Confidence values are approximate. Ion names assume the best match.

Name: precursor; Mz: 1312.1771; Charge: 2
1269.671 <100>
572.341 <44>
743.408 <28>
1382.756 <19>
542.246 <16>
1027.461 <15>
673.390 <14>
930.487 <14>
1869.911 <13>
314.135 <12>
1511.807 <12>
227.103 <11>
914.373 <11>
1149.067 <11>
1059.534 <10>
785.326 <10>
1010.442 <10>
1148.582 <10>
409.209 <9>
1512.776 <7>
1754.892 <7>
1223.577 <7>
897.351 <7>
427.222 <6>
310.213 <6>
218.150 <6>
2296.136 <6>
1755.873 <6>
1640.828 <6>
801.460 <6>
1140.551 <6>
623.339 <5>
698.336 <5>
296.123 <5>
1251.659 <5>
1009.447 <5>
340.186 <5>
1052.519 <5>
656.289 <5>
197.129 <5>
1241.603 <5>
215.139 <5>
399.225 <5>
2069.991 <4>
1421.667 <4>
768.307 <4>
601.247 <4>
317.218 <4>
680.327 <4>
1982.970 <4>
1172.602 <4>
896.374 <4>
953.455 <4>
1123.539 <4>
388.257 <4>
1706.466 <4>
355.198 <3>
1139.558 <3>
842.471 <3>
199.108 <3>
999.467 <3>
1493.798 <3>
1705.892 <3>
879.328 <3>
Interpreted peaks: y2 218.150, y3 317.218, y4 388.257, y6 572.341, y7 673.390, y8 801.460, y9 930.487, y10 1059.534, y11 1172.602, y12 1269.671, y13 1382.756, y14 1511.807, y15 1640.828, y16 1754.892, y17 1869.911, y18 1982.970, y19 2069.991, y21 2296.136, y21(2+) 1148.582, b2 215.139, b11 1241.603, y12-H2O 1251.659, y14-H2O 1493.798, y21-H2O(2+) 1139.558, b2-H2O 197.129, b3-H2O 310.213, b6-H2O 623.339, b11-H2O 1223.577, int(TP) 199.108, int(PE) 227.103, int(PES-H2O) 296.123, int(PES) 314.135, int(IPE) 340.186, int(PSAV) 355.198, int(IPES) 427.222, int(PESID) 542.246, int(PESIDN) 656.289, int(PLEEQT) 698.336
Leading candidate: ITIPESIDNEELPLEEQTPSAVAK
Confidence: 99%
Alternative assignments: none
Mods: none | Backbone bonds with an ion: 19 of 23 | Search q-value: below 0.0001 | Precursor neutral mass: 2622.340 Da | Residues whose order the peaks leave open: I1-T2, P4-E5, P19-S20, A23-K24

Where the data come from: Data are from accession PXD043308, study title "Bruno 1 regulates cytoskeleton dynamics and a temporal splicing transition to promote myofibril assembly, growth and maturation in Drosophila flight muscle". Sample: Drosophila melanogaster. Experimental condition: material: flight muscle. The protease here was trypsin. How were the spectra acquired? On Q Exactive HF, using HCD.